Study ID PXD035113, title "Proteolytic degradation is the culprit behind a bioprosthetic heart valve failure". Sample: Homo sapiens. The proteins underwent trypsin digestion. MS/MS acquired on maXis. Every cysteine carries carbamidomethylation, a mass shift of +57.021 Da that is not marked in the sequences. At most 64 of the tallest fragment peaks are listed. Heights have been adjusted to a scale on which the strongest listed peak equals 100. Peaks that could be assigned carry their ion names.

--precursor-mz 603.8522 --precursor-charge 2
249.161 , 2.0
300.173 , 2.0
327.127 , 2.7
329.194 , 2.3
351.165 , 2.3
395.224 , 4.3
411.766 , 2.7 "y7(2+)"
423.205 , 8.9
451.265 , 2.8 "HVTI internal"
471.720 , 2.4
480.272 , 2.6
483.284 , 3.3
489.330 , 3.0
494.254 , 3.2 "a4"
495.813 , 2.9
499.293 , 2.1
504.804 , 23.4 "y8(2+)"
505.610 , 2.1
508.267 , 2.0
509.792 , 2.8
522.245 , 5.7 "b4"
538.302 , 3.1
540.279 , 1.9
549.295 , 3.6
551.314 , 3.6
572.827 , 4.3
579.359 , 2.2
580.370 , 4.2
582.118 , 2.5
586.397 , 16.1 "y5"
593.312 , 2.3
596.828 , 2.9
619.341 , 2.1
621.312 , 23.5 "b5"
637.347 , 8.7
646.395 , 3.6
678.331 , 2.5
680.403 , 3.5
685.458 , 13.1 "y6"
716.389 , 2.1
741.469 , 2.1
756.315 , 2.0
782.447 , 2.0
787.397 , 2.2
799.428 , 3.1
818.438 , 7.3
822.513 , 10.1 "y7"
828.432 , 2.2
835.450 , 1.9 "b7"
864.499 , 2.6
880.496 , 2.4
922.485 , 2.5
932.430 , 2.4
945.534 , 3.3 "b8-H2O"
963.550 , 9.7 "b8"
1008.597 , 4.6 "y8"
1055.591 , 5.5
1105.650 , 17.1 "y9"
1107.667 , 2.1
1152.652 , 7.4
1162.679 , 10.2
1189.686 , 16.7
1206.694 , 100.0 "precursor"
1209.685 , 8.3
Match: TPWHVTIKPK
Estimated confidence: firm
Chemical formula: C58H91N15O13
Monoisotopic mass: 1205.6921 Da
Backbone bonds with an ion: 7 of 9
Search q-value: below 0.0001
Protein: Complement C2 (C2, P06681)
Organism: Homo sapiens
Neutral mass: 1205.690 Da
Residues whose order the peaks leave open: T6-I7, P9-K10